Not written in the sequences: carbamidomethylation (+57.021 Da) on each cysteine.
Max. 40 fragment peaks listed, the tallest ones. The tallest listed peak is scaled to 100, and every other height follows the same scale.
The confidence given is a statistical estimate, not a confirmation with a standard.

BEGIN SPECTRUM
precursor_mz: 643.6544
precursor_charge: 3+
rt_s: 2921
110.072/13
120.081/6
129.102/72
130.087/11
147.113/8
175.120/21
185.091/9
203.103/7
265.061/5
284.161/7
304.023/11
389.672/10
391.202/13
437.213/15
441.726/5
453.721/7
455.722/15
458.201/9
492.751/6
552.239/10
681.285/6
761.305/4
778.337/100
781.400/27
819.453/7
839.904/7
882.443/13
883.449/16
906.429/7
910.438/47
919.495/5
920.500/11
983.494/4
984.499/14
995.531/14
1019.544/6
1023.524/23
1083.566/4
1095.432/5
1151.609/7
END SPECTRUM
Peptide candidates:
1. RIHATSDELKPEDFDR | 99%
Mods: none; Elemental formula: C82H129N25O29; Calculated monoisotopic mass: 1927.9388 Da; Mass error: +1.3 ppm; Matched intensity: 61%; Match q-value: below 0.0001; Protein match: Oligoendopeptidase (pepF, A0AAI8QGY9); Organism: Helicobacter cinaedi; Stretches of unproven order: R1-D7, F14-D15
Annotated peaks:
y1+: 175.120
y3+: 437.213
y4+: 552.239
y5+: 681.285
y6+: 778.337
y6++: 389.672
y7+: 906.429
y7++: 453.721
b7+: 781.400
b7++: 391.202
b8+: 910.438
b8++: 455.722
b9+: 1023.524
b10+: 1151.609
y6-NH3+: 761.305
a8+: 882.443
a9+: 995.531
imm H: 110.072
imm F: 120.081

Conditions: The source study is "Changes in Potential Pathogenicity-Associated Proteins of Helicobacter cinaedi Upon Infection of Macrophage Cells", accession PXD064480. Species sampled: Helicobacter cinaedi CCUG 18818 = ATCC BAA-847. Bacterial cells lysed in SDS/urea, reduced with DTT, alkylated with iodoacetamide, trypsin digested, StageTip desalted; nanoLC on 50 cm C18 column, Q Exactive HF-X DDA top-15 HCD; Mascot and X! Tandem search. Conditions of this sample: strain: ATCC BAA-847. Digestion enzyme: trypsin.